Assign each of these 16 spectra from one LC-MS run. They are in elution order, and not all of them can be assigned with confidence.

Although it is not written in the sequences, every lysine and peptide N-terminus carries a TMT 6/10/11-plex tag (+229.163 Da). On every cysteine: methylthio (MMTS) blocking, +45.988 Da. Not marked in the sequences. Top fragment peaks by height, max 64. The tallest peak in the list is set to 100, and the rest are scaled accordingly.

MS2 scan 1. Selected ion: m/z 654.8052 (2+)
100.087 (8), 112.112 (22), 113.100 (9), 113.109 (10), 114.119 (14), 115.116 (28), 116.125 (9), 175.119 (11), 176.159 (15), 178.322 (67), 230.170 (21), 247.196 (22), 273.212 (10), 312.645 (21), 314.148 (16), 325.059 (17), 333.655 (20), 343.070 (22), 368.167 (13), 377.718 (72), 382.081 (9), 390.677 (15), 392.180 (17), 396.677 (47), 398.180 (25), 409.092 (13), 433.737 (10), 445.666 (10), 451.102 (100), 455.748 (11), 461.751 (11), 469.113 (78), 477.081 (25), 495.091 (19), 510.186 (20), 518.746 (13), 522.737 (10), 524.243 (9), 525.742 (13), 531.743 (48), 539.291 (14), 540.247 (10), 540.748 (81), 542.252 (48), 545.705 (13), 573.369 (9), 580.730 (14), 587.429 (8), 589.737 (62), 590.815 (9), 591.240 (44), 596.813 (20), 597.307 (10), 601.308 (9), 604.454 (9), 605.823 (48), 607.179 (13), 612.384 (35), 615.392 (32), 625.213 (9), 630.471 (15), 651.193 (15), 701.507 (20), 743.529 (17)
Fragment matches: none
Best match: not identified

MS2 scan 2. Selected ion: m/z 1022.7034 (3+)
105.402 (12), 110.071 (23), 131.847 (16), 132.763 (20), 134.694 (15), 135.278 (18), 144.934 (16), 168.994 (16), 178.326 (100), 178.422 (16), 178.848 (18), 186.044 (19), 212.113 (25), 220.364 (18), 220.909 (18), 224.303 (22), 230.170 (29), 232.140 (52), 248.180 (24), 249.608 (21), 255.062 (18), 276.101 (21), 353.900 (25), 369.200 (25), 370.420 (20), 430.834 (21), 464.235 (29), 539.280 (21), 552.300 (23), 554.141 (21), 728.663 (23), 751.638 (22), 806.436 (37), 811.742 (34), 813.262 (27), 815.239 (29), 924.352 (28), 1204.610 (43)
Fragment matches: none
Best match: no peptide assigned

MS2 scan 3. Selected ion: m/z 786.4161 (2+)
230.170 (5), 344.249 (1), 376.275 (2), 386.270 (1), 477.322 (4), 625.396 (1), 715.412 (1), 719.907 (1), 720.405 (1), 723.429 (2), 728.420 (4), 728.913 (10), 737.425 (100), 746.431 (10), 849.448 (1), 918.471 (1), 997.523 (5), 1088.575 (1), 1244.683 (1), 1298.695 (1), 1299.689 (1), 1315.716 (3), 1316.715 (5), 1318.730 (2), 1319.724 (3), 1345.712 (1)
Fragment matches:
- 376.275: y(1) +K
- 477.322: y(2) +T
- 720.405: y(4) +QD
- 849.448: y(5) +E
- 386.270: b(1) +R
- 918.471: y(6)-98
- 1088.575: y(8)-98
- 625.396: b(4)-98
- 997.523: b(7)-98
- 737.425: parent-98(2+)
- 230.170: whole tag
Best match: RAVS(ph)EQDTK (80%); alternatively anything else (20%)

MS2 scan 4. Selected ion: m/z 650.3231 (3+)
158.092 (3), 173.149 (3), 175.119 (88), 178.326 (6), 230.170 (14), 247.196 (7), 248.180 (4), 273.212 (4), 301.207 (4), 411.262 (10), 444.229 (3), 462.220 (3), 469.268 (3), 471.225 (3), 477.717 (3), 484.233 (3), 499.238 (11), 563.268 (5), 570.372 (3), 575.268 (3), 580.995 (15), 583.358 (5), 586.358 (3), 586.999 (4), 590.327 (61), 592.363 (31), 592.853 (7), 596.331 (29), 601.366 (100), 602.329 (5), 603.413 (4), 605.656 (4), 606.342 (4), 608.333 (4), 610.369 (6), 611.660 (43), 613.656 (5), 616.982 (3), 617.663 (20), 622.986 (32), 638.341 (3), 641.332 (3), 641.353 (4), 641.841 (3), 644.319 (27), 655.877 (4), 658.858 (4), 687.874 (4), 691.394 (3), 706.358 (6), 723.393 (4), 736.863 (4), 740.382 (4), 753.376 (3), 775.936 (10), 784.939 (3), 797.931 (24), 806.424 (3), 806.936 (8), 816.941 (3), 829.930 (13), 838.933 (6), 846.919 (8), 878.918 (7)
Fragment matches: none
Best match: unknown

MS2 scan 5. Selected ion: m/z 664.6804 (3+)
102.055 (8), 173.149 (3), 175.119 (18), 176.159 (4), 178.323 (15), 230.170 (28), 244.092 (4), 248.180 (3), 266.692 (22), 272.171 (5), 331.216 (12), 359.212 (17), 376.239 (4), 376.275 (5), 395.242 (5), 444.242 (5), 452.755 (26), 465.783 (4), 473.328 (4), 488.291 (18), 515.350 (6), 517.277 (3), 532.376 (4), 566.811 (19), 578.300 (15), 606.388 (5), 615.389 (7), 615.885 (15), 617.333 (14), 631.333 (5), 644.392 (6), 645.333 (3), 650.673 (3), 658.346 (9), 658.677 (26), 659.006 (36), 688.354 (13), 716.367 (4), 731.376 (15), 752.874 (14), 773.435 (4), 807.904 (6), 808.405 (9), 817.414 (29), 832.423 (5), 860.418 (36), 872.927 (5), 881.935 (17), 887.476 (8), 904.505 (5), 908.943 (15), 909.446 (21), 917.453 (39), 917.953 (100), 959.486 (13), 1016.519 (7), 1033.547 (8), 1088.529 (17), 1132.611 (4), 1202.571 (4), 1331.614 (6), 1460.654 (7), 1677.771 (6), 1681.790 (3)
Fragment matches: none
Best match: unknown

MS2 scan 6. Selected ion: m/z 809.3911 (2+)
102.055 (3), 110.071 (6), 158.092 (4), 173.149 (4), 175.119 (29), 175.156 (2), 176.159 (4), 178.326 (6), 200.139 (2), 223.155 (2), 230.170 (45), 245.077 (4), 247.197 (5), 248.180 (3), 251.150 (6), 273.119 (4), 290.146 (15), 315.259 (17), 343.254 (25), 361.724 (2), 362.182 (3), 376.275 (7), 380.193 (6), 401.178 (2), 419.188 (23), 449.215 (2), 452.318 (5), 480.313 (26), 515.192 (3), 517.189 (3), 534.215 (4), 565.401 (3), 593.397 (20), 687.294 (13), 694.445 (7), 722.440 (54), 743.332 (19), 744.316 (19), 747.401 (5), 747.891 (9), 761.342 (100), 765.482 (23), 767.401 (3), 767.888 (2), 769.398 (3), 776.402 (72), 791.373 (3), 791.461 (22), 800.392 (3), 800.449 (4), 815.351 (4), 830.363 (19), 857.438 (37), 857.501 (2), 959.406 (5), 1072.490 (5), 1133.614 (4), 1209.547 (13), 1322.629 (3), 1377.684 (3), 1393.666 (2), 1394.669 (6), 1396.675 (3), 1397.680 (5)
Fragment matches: none
Best match: unidentified

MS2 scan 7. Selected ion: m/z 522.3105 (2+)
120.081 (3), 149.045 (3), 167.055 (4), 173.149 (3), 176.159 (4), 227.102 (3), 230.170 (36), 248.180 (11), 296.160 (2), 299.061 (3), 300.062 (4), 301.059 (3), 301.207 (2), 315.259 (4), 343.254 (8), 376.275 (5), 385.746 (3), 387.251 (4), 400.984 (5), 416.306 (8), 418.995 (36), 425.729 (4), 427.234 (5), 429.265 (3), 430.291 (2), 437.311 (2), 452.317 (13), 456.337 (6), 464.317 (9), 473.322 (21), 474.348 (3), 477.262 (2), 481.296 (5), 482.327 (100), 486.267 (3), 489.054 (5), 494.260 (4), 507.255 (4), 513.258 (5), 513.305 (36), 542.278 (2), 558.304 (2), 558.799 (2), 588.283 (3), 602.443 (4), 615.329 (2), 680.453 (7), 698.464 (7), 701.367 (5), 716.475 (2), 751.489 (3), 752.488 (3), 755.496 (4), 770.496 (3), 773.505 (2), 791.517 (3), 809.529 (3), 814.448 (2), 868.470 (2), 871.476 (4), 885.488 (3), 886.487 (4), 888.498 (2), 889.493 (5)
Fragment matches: none
Best match: unidentified

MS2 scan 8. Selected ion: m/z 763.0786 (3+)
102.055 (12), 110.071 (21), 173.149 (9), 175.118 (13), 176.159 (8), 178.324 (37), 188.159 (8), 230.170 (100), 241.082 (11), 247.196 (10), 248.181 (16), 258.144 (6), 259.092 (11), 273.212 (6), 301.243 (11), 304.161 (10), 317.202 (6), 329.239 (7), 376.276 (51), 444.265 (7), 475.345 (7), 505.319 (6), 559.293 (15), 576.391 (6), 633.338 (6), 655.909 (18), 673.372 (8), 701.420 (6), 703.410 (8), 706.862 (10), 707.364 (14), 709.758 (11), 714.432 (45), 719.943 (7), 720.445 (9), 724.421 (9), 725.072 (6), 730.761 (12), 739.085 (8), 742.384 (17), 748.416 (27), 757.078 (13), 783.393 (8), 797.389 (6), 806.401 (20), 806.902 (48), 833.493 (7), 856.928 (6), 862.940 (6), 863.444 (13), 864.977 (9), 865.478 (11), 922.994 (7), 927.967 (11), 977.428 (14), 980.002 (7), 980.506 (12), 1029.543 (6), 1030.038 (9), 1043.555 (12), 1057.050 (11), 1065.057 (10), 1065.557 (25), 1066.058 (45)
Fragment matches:
- 376.276: y(1) +K
- 475.345: y(2) +V
- 576.391: y(3) +T
- 655.909: y(7)(2+)
- 864.977: y(11)(2+)
- 980.002: y(13)(2+) +DD
- 329.239: b(1) +V
- 444.265: b(2) +D
- 559.293: b(3) +D
- 977.428: b(7)
- 301.243: a(1)
- 757.078: parent-18(3+)
- 102.055: immonium E
- 230.170: whole tag
- 865.478: y(11)(2+) isotope
- 980.506: y(13)(2+) isotope
Best match: VDDSSEDKTEFTVK (80%); alternatively anything else (20%)

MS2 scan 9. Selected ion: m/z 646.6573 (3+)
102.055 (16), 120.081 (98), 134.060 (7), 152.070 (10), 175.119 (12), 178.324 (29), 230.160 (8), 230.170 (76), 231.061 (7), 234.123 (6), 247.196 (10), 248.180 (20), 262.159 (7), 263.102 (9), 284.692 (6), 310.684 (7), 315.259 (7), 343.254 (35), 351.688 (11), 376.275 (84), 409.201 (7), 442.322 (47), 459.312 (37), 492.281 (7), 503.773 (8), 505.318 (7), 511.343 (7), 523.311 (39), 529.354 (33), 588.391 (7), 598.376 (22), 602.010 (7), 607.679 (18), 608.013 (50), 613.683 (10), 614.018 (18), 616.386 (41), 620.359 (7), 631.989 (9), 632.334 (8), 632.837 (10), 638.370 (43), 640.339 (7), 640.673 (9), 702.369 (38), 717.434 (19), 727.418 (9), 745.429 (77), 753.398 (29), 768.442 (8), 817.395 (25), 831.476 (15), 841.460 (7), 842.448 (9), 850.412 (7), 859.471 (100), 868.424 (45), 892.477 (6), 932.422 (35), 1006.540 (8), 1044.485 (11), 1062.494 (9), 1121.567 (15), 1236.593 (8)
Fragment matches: none
Best match: not identified

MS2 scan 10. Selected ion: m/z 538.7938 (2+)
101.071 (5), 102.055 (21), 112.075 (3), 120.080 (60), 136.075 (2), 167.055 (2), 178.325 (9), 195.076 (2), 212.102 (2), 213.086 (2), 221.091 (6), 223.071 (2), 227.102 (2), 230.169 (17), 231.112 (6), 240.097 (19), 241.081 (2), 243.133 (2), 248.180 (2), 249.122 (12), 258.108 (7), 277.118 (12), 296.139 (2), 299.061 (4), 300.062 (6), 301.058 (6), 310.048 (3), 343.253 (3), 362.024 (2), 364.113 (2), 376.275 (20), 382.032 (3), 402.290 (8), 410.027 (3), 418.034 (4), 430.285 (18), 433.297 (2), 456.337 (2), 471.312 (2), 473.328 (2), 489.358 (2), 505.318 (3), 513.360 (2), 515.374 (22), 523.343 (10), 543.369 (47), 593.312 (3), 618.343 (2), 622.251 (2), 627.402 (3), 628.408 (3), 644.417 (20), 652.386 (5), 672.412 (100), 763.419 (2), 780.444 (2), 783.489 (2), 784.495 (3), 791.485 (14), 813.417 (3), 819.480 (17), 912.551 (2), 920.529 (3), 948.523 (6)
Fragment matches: none
Best match: unassigned

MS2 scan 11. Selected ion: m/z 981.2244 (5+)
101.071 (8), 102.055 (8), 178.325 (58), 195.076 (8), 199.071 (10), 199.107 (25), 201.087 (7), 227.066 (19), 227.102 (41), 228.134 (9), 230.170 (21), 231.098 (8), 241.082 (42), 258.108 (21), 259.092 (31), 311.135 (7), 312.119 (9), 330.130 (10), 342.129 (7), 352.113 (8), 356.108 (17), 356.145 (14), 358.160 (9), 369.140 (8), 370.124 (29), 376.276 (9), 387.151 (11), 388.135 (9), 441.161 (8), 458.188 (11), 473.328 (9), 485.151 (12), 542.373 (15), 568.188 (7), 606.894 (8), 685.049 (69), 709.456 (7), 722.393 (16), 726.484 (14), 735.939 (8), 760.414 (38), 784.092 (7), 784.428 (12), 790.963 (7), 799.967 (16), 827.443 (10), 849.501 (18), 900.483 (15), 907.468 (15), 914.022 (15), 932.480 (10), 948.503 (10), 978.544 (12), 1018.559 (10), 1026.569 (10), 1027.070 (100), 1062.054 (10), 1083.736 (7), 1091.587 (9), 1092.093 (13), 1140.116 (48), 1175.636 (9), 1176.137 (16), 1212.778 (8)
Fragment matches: none
Best match: unknown

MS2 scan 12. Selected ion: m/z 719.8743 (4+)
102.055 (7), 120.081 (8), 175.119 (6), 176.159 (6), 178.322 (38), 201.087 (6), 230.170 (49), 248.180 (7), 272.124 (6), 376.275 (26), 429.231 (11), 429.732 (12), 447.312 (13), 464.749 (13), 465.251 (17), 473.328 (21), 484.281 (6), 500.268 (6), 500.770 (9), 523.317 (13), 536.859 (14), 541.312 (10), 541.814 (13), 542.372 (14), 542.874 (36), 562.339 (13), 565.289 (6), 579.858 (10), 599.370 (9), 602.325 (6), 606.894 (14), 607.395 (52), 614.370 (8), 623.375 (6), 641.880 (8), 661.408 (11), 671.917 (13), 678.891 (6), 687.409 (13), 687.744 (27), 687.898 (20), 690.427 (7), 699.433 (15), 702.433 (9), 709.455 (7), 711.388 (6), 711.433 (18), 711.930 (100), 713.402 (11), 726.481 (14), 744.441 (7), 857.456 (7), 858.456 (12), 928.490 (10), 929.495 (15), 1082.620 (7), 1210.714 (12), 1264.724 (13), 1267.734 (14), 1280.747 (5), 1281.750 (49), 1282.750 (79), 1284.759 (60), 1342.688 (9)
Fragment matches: none
Best match: no peptide assigned

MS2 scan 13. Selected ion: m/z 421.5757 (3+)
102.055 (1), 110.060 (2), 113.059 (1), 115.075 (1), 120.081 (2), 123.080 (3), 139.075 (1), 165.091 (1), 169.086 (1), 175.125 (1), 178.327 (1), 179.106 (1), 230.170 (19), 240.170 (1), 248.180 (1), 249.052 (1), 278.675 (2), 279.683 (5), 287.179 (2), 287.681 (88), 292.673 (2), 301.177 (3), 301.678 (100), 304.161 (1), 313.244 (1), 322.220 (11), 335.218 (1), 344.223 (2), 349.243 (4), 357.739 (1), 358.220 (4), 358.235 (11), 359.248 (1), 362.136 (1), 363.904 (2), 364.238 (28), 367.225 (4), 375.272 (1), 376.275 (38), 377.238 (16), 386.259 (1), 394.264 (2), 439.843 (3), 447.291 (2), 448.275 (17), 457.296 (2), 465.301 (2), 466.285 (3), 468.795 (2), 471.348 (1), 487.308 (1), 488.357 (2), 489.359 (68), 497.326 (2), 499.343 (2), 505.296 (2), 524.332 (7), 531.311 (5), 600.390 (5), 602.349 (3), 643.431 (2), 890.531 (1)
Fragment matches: none
Best match: none found

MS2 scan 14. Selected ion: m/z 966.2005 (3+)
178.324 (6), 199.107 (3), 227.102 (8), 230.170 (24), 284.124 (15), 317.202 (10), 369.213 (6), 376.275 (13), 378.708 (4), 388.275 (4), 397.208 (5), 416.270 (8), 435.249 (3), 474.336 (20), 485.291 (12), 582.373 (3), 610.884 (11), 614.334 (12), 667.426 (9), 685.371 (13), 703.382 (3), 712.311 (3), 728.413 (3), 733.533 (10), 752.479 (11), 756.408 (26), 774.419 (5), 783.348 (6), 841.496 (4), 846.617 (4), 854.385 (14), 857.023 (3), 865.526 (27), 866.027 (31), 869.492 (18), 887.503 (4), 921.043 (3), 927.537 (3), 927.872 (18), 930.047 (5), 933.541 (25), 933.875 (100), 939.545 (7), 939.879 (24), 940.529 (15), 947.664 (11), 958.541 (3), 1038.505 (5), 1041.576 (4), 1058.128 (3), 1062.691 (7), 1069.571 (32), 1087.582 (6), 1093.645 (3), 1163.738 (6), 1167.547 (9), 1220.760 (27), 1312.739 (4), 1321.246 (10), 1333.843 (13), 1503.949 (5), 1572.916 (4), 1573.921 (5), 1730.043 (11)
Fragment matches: none
Best match: not identified

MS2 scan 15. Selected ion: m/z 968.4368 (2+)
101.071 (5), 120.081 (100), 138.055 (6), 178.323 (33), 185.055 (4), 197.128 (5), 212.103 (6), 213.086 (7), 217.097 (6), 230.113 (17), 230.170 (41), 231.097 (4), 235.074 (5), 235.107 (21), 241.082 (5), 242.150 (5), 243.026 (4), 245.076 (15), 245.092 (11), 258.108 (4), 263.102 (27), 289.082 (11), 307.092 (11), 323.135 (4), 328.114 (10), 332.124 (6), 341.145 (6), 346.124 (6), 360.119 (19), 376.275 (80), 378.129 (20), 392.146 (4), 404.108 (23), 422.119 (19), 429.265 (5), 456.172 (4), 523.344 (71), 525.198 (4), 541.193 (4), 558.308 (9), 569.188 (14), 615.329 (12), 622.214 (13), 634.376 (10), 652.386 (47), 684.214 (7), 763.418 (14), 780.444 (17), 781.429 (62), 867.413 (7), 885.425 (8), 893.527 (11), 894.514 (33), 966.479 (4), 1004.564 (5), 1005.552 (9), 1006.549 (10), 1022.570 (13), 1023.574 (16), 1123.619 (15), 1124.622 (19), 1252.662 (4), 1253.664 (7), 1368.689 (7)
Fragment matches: none
Best match: unknown

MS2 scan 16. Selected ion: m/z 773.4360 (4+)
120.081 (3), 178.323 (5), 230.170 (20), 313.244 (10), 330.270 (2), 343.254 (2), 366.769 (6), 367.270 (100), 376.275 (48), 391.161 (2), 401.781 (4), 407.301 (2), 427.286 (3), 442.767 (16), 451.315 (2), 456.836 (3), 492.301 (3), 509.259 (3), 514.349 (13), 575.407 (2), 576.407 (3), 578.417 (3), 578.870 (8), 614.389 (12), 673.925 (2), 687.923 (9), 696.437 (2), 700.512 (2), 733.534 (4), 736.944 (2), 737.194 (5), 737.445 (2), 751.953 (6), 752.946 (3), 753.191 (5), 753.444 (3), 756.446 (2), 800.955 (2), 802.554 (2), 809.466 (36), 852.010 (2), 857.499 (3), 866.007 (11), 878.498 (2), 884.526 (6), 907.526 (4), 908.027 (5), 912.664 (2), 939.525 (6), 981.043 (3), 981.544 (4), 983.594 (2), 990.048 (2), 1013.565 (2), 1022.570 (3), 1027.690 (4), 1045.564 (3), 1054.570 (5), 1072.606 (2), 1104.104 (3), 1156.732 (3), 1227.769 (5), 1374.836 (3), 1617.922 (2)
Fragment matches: none
Best match: no confident match

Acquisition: The sample originates from Mus musculus. Sample conditions: strain: C57BL/6J; material: quadriceps muscle; extract: TiO2 phosphopeptide enrichment (acetyl-lysine flow-through); sex: female; mixed groups: young, aged, aged + Corylin, pooled reference. Proteolytic enzyme: trypsin. Measurements were performed with Orbitrap Fusion Lumos as the instrument.